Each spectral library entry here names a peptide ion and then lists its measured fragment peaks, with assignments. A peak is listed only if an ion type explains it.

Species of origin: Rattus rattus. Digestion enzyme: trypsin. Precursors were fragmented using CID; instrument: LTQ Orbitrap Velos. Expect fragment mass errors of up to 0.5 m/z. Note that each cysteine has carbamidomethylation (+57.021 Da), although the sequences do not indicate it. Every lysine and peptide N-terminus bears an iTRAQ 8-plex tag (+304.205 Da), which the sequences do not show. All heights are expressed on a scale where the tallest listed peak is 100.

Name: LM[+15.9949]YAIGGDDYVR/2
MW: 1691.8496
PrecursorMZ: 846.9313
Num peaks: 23
418.43 78 b1
437.38 83 y3
438.37 15 y3 13C
552.34 100 y4
553.33 23 y4 13C
565.43 17 b2
700.50 9 a3
728.53 18 b3
729.59 9 b3 13C
781.49 90 b4-H2O or y7
799.59 34 b4
800.60 11 b4 13C
912.62 35 b5
913.70 13 b5 13C
965.52 66 y9
966.58 22 y9 13C
1128.60 69 y10
1129.62 39 y10 13C
1141.66 40 b8
1142.66 20 b8 13C
1256.62 35 b9
1275.61 39 y11
1276.59 28 y11 13C
Confidence: 99%